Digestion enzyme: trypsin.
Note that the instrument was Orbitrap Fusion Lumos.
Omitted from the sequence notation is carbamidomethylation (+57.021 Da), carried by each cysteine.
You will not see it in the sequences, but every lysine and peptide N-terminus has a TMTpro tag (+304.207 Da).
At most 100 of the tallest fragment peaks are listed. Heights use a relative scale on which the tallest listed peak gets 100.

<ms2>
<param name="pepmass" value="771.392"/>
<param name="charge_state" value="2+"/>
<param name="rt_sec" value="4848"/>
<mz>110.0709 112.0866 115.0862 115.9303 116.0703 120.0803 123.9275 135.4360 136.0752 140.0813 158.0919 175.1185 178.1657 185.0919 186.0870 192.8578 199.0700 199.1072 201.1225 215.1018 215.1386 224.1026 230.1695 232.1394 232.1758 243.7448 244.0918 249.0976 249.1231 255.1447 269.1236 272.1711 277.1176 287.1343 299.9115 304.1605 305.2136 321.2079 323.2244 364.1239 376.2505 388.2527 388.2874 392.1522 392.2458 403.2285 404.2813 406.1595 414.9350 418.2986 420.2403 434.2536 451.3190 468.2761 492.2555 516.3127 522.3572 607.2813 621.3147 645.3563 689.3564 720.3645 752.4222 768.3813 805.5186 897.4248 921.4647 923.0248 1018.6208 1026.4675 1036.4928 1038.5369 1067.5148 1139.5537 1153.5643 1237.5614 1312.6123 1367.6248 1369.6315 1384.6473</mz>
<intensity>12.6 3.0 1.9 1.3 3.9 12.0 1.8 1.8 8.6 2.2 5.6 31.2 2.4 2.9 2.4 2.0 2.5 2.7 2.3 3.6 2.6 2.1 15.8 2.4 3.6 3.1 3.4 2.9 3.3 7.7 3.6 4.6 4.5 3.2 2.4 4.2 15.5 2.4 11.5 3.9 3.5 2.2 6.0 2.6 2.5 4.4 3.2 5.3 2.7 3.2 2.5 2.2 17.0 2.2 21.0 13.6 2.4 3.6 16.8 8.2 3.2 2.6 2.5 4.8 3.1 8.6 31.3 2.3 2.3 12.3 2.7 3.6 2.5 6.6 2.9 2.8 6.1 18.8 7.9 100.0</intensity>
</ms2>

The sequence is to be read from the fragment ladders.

Precursor m/z 771.392, charge 2+, neutral mass 1540.769 Da.

In the y series, reading runs from the C-terminus and begins at water plus a proton (19.018):
y1 175.1185: +156.1007 = R
y2 304.1605: +129.0420 = E
y3 403.2285: +99.0680 = V
y4 516.3127: +113.0842 = L/I
y5 645.3563: +129.0436 = E
y7 921.4647: +276.1084 = tentatively E + F, order unknown
y8 1036.4928: +115.0281 = D
Remaining mass between the last y ion and MH+: 505.28 = tentatively N + S, after taking off the terminal +304.21, order unknown

b ions, from the N-terminus, starting at a proton (1.007):
b1 392.2458: +391.2385 = S with the terminal +304.21
b3 621.3147: +229.0689 = tentatively D + N, order unknown
b4 768.3813: +147.0666 = F
b5 897.4248: +129.0435 = E
b6 1026.4675: +129.0427 = E
b7 1139.5537: +113.0862 = L/I
Subtract the last b ion from the whole peptide (MH+, less water): 384.21 = residues not identified by this step

Given the precursor mass, the b ion at 392.2458 and the y ion at 1036.4928 break bonds that are 114.05 apart: N

The peptide matched here is SNDFEELVER; its mass is calculated as 1540.769 Da. The steps do not tell L from I, so the letters chosen there are not shown by the ladders.

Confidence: confident, 99%
Peak identities:
| m/z | ion |
|---|---|
| 112.0866 | imm. R-17 |
| 120.0803 | imm. F |
| 158.0919 | y1-17 |
| 175.1185 | y1 |
| 287.1343 | y2-17 |
| 304.1605 | y2 |
| 305.2136 | intact tag |
| 392.2458 | b1 |
| 403.2285 | y3 |
| 406.1595 | internal-FEE |
| 516.3127 | y4 |
| 621.3147 | b3 |
| 645.3563 | y5 |
| 768.3813 | b4 |
| 897.4248 | b5 |
| 921.4647 | y7 |
| 1026.4675 | b6 |
| 1036.4928 | y8 |
| 1139.5537 | b7 |